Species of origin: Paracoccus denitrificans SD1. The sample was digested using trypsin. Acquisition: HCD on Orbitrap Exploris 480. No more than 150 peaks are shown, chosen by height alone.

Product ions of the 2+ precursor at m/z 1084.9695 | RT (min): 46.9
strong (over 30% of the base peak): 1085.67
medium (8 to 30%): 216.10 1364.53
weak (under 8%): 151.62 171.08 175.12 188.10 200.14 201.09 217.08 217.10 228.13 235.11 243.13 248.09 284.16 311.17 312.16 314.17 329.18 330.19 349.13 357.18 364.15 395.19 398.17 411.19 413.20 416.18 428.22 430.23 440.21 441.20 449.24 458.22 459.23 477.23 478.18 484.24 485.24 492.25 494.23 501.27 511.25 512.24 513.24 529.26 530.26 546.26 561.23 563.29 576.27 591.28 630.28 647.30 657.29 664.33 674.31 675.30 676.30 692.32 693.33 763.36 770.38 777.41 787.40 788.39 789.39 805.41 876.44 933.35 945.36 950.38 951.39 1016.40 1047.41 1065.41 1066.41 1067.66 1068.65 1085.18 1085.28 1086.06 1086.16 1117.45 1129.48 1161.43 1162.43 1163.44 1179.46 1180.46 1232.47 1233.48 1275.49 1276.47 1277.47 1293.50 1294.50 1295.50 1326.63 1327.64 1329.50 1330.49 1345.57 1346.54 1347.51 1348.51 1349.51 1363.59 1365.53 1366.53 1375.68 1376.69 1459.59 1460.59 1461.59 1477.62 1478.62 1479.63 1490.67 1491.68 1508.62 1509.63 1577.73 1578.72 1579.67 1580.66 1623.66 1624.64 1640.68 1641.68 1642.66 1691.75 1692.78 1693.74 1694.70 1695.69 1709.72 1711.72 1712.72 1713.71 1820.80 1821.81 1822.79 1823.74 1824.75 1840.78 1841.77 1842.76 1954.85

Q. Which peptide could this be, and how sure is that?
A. TNLEAYIANNDRDSNETDN - very high, 99%

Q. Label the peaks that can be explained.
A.
* 1364.53 = y_12
* 216.10 = b_2
* 1477.62 = y_13
* 1365.53 = y_12 13C
* 1293.50 = y_11
* 1347.51 = y_12-NH3
* 329.18 = b_3
* 1478.62 = y_13 13C
* 1640.68 = y_14
* 529.26 = b_5
* 1641.68 = y_14 13C
* 692.32 = b_6
* 1712.72 = y_15 13C
* 1711.72 = y_15
* 458.22 = b_4
* 1294.50 = y_11 13C
* 1460.59 = y_13-NH3
* 675.30 = b_6-NH3
* 1348.51 = y_12-NH3 13C
* 512.24 = b_5-NH3
* 1623.66 = y_14-NH3
* 314.17 = internal LEA
* 1179.46 = y_10
* 1276.47 = y_11-NH3
* 674.31 = b_6-H2O
* 1366.53 = y_12 13C2
* 1840.78 = y_16
* 1461.59 = y_13-NH3 13C
* 511.25 = b_5-H2O
* 1841.77 = y_16 13C
* 349.13 = y_3
* 1694.70 = y_15-NH3
* 950.38 = y_8
* 664.33 = a_6
* 441.20 = b_4-NH3
* 243.13 = internal LE
* 805.41 = b_7
* 1821.81 = b_16 13C
* 1065.41 = y_9
* 693.33 = b_6 13C
* 1820.80 = b_16
* 788.39 = b_7-NH3
* 428.22 = internal NLEA
* 357.18 = internal NLE
* 1823.74 = y_16-NH3
* 217.08 = internal TD
* 228.13 = internal NL
* 1180.46 = y_10 13C
* 440.21 = b_4-H2O
* 1479.63 = y_13 13C2
* 1161.43 = y_10-H2O
* 248.09 = y_2
* 459.23 = b_4 13C
* 1162.43 = y_10-H2O 13C
* 1277.47 = y_11-NH3 13C
* 364.15 = internal EAY
* 477.23 = internal LEAY
* 501.27 = a_5
* 951.39 = y_8 13C
* 1691.75 = b_15
* 1713.71 = y_15 13C2
* 1577.73 = b_14
* 217.10 = b_2 13C
* 430.23 = a_4
* 312.16 = b_3-NH3
* 676.30 = b_6-NH3 13C
* 933.35 = y_8-NH3
* 311.17 = b_3-H2O
* 330.19 = b_3 13C
* 1459.59 = y_13-H2O
* 201.09 = internal EA
* 1295.50 = y_11 13C2
* 530.26 = b_5 13C
* 513.24 = b_5-NH3 13C
* 1047.41 = y_9-H2O
* 1824.75 = y_16-NH3 13C
* 777.41 = a_7
* 787.40 = b_7-H2O
* 235.11 = internal AY
* 478.18 = y_4
* 1066.41 = y_9 13C
* 1842.76 = y_16 13C2
* 876.44 = b_8
* 1163.44 = y_10-H2O 13C2
* 1349.51 = y_12-NH3 13C2
* 1275.49 = y_11-H2O
* 188.10 = a_2
* 789.39 = b_7-NH3 13C
* 200.14 = internal NL-CO

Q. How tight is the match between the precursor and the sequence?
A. Error -0.4 ppm vs. calculated m/z 1084.9700.

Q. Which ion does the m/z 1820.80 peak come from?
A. It is b_16 at m/z 1820.80: the first 16 residues (TNLEAYIANNDRDSNE), charge 1+.

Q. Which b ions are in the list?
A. b2, b3, b4, b5, b6, b7, b8, b14, b15 and b16.

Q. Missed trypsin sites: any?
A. 1 in total, after R12.